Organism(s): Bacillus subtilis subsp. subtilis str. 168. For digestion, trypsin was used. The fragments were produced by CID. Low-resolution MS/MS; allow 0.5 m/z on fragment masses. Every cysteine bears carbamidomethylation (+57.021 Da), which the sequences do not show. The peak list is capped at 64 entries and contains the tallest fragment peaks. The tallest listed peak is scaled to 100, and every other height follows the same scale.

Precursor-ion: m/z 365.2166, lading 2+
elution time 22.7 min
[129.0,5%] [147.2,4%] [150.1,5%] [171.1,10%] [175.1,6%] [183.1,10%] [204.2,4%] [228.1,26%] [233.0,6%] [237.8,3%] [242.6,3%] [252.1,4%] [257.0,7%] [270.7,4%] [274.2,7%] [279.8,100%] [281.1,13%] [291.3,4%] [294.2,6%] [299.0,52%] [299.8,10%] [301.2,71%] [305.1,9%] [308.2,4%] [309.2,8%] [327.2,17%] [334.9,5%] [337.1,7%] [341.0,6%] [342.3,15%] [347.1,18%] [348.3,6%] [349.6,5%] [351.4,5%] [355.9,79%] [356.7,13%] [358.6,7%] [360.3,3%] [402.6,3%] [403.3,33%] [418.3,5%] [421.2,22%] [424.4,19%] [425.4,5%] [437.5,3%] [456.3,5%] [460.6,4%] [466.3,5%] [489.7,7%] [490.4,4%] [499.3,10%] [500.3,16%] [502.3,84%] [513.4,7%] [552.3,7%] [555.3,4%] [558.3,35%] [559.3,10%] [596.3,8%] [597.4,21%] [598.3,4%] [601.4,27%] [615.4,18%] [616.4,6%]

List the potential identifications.
1. GAVVEVR (99%)

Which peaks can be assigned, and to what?
129.0: b2
175.1: y1
228.1: b3
274.2: y2
301.2: y5²⁺
309.2: b4-H2O
327.2: b4
355.9: prec-H2O²⁺
403.3: y3
456.3: b5
502.3: y4
555.3: b6
601.4: y5

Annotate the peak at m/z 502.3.
m/z 502.3 is assigned as y4, that is, the last 4 residues (VEVR), charge 1+.